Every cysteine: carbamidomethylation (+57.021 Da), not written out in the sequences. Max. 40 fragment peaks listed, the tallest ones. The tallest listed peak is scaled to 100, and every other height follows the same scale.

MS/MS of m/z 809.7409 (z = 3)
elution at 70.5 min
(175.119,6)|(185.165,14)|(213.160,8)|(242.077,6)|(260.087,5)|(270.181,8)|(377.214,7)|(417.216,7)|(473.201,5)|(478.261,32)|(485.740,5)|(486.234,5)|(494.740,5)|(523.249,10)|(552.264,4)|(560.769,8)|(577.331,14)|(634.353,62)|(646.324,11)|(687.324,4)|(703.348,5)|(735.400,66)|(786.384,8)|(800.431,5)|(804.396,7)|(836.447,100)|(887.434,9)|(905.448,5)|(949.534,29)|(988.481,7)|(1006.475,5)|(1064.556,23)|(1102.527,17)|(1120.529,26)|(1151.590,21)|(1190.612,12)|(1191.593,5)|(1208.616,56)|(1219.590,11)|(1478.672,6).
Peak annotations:
175.12,y1+
377.21,y3+
478.26,y4+
577.33,y5+
634.35,y6+
735.40,y7+
836.45,y8+
949.53,y9+
1064.56,y10+
1151.59,y11+
1208.62,y12+
213.16,b2+
270.18,b3+
417.22,b4+
646.32,b6+
703.35,b7+
804.40,b8+
905.45,b9+
1006.48,b10+
1120.53,b12+
1219.59,b13+
1478.67,b16+
1190.61,y12-H2O+
1191.59,y12-NH3+
786.38,b8-H2O+
887.43,b9-H2O+
988.48,b10-H2O+
1102.53,b12-H2O+
185.17,a2+
242.08,internal GSD-H2O
260.09,internal GSD
Best candidate: VLGM[+15.9949]TQGTTTGGVGSDLTTGVTTTR [confident, 99%]
Molecular formula: C98H171N29O40S
Share of listed intensity explained: 92%
Backbone bonds with an ion: 20 of 24
Taxon: Ramazzottius varieornatus

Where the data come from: Organisms in this study: Ramazzottius varieornatus and Hypsibius exemplaris. Experimental condition: material: storage cells; treatment: starved 48 h. The protein sample was treated with trypsin for digestion. Acquisition details: instrument Orbitrap Exploris 480, fragmentation HCD.